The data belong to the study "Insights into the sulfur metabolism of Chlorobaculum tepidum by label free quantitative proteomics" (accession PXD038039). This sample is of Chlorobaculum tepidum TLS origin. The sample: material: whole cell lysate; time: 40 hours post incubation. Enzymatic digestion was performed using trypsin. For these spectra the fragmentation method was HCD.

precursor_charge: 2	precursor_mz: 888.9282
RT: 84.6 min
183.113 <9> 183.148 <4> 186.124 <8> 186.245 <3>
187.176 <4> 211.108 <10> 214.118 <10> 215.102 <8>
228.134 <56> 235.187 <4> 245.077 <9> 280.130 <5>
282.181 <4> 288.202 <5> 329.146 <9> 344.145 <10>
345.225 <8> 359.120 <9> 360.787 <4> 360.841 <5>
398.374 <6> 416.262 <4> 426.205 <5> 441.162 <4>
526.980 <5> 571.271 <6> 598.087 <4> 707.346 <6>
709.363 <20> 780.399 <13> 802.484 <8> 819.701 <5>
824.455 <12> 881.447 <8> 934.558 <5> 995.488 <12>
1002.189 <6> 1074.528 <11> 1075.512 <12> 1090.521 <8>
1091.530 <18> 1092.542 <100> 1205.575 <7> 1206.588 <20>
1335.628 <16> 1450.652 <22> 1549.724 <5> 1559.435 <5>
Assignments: none made
Ranking: unassigned
Measured neutral mass: 1775.842 Da